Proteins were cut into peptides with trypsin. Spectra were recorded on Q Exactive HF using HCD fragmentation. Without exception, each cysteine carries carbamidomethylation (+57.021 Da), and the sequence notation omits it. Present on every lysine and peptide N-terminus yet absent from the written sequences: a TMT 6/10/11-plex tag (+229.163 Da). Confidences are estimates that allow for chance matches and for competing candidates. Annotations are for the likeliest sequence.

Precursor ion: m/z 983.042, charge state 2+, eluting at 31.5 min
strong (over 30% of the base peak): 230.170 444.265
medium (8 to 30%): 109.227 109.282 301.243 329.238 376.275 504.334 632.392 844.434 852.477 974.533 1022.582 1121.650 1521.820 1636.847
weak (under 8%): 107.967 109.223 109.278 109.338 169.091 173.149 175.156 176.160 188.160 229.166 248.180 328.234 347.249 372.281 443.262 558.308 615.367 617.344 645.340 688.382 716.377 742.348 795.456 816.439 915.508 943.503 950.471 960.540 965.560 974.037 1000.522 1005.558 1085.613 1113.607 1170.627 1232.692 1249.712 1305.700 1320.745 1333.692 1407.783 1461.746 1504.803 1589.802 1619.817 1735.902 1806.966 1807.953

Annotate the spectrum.
y1 +K at 376.275, y2 +Q at 504.334, y3 +Q at 632.392, y4 +Y at 795.456, y5 +G at 852.477, y6 +L at 965.560, y7 +G at 1022.582, y8 +V at 1121.650, y9 +Q at 1249.712, y10 +A at 1320.745, y11 +S at 1407.783, y12 +N at 1521.820, y13 +N[+0.9840] at 1636.847, b1 +V at 329.238, b2 +N[+0.9840] at 444.265, b3 +N at 558.308, b4 +S at 645.340, b5 +A at 716.377, b6 +Q at 844.434, b7 +V at 943.503, b8 +G at 1000.522, b9 +L at 1113.607, b10 +G at 1170.627, b11 +Y at 1333.692, b12 +Q at 1461.746, b13 +Q at 1589.802, y3-NH3 at 615.367, y7-NH3 at 1005.558, y9-NH3 at 1232.692, y12-NH3 at 1504.803, y13-NH3 at 1619.817, a1 at 301.243, a4 at 617.344, a5 at 688.382, a6 at 816.439, a7 at 915.508, a9 at 1085.613, a11 at 1305.700, precursor-H2O++ at 974.037, precursor-NH3++ at 974.533, tag ion at 230.170

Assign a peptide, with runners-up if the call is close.
1. VN[+0.9840]NSAQVGLGYQQK | confident, 99%

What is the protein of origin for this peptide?
Voltage-dependent anion-selective channel (D9IG67), residues 236 to 249.

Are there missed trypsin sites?
No missed sites.

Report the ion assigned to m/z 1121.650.
The ion at m/z 1121.650 is y8, corresponding to the last 8 residues (VGLGYQQK), charge 1+.

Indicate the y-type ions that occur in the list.
y1, y2, y3, y4, y5, y6, y7, y8, y9, y10, y11, y12 and y13.